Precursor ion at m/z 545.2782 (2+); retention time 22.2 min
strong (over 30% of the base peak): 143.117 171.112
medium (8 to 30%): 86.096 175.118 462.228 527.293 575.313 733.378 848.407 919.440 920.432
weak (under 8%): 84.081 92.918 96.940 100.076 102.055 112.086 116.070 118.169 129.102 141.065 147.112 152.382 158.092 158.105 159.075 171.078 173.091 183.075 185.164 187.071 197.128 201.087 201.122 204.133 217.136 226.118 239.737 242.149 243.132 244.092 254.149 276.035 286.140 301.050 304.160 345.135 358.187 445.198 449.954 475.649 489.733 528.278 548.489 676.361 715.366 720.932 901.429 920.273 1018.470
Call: AVADGTISAER
Match probability: 0.99
Modifications: none | Formula: C44H76N14O18 | Matched intensity: 77% | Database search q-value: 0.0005 | Protein: Beta-N-acetylglucosaminidase (nagZ, A0A0K2G6R4) | Protein positions: 302-312 | Taxon: Nitrospira moscoviensis | Neutral mass: 1088.542 Da | Order not shown by the fragments: A1-V2
Ion assignments: 175.12 y1 | 304.16 y2 | 462.23 y4 | 575.31 y5 | 676.36 y6 | 733.38 y7 | 848.41 y8 | 919.44 y9 | 171.11 b2 | 242.15 b3 | 715.37 b8 | 158.09 y1-NH3 | 445.20 y4-NH3 | 358.19 y7-H2O^2+ | 901.43 y9-H2O | 143.12 a2 | 141.07 internal-GT-H2O | 159.08 internal-GT | 173.09 internal-AE-CO | 183.08 internal-AE-H2O | 187.07 internal-AD | 201.09 internal-AE | 201.12 internal-IS | 244.09 internal-ADG | 286.14 internal-VAD | 86.10 imm. L/I | 102.06 imm. E | 112.09 imm. R-NH3

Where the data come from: The sample comes from Nitrospira moscoviensis. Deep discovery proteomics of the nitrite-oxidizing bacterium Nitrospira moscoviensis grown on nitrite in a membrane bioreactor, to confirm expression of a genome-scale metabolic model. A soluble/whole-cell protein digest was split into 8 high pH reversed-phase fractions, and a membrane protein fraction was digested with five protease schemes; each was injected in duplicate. Experimental condition: run type: fraction series; strain: M-1; genome: NZ_CP011801.1; material: cells; medium: NOB mineral salts medium with nitrite; setting: membrane bioreactor, steady state; extract: soluble protein fraction, high pH reversed-phase fractionated; fraction: high pH fraction 1. Peptides were generated by digestion with trypsin. The peptides were measured on Q Exactive.